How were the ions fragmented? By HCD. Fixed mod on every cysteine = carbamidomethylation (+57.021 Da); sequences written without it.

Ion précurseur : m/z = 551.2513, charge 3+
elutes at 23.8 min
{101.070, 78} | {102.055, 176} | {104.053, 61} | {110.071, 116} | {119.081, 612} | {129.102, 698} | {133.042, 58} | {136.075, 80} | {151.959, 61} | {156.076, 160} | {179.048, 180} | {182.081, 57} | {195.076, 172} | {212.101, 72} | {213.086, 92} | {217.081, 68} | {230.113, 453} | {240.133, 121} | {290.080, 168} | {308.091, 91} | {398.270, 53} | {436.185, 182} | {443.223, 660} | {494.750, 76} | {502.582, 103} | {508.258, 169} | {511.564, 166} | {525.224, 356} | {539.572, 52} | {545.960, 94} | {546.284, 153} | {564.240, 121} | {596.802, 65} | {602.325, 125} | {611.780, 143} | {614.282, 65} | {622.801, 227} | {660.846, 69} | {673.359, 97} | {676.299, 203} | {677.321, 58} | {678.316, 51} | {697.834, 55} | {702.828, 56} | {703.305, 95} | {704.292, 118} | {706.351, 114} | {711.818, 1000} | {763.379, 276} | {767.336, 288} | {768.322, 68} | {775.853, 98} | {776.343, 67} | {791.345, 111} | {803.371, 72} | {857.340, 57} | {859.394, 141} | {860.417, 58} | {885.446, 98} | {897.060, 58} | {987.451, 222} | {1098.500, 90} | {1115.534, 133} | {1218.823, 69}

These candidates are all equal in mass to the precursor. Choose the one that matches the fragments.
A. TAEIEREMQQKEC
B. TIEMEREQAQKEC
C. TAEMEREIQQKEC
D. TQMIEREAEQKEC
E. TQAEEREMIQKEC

Best fit: E
The counts of b and y ions that match are 5 for A, 5 for B, 5 for C, 7 for D and 10 for E.

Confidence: 99%
Interpreted peaks:
* 101.07 = imm(Q)
* 102.06 = imm(E)
* 104.05 = imm(M)
* 133.04 = imm(C(cam))
* 179.05 = y1
* 212.10 = b2-H2O
* 213.09 = b2-NH3
* 230.11 = b2
* 290.08 = y2-H2O
* 308.09 = y2
* 436.19 = y3
* 564.24 = y4
* 611.78 = y9^2
* 676.30 = y10^2
* 677.32 = y5
* 703.31 = y11-NH3^2
* 711.82 = y11^2
* 767.34 = y12-NH3^2
* 775.85 = y12^2
* 791.35 = y6-NH3